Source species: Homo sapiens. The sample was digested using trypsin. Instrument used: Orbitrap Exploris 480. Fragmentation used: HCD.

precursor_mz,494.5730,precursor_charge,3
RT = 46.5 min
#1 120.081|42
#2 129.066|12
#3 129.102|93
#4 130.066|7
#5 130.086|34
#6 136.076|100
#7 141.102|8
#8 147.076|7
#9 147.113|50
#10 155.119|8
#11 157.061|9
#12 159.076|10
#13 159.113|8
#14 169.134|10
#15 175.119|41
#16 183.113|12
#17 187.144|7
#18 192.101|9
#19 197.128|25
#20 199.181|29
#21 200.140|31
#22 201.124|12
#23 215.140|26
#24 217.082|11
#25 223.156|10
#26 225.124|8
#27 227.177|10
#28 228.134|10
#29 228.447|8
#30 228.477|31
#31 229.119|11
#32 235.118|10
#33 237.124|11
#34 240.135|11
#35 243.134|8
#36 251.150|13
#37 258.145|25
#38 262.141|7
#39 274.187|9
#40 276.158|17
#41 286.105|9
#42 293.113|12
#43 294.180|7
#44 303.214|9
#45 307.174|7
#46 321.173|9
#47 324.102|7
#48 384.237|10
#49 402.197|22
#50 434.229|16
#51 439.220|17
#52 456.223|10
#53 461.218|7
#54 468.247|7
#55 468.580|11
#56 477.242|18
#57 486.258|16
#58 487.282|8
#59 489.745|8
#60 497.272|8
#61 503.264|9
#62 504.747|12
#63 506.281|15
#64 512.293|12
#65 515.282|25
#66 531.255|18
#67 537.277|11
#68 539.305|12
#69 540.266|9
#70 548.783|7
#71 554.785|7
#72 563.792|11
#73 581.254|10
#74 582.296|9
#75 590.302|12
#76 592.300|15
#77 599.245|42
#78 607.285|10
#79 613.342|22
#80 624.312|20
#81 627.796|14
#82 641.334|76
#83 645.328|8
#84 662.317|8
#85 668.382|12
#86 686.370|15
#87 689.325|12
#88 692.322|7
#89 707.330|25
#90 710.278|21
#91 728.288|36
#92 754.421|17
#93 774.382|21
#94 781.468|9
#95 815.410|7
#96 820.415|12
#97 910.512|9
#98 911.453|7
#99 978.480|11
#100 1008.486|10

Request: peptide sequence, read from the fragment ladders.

The precursor appears at m/z 494.5730 with charge 3+; its neutral mass is 1480.697 Da.

y series, read from the C-terminus, starting from water plus a proton (19.018):
y1 147.113: +128.095 = K
y2 276.158: +129.045 = E
y3 439.220: +163.062 = Y
y5 599.245: +160.025 = possibly C + G (order not shown)
y6 728.288: +129.043 = E
Beyond the last y ion, up to the whole peptide (MH+): 753.42 = a stretch of undetermined residues

b ions: N-terminus first, starting mass one proton (1.007):
b2 228.134: +227.127 = possibly A + R, or L/I + N, or Q + V (order not shown)
b3 384.237: +156.103 = R
b4 512.293: +128.056 = Q
b5 641.334: +129.041 = E
b6 754.421: +113.087 = L/I

So far the sequence reads <gap 227.127>RQELE<gap 160.025>YEK, with masses in place of the unread parts. L stands for leucine or isoleucine, which have the same mass.

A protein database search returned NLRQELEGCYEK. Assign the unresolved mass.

227.127 = NL (calculated 227.127)
160.025 = GC (calculated 160.031)
Whole peptide: calculated 1480.698 Da, measured 1480.697.

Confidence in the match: almost certain, 99%
Ion assignments: 147.113 (y1), 276.158 (y2), 439.220 (y3), 599.245 (y5), 728.288 (y6), 627.796 (y10^2), 228.134 (b2), 384.237 (b3), 512.293 (b4), 641.334 (b5), 321.173 (b5^2), 754.421 (b6), 129.102 (y1-H2O), 130.086 (y1-NH3), 258.145 (y2-H2O), 130.066 (y2-NH3^2), 710.278 (y6-H2O), 624.312 (b5-NH3), 200.140 (a2), 613.342 (a5), 324.102 (GCY internal), 136.076 (immonium Y)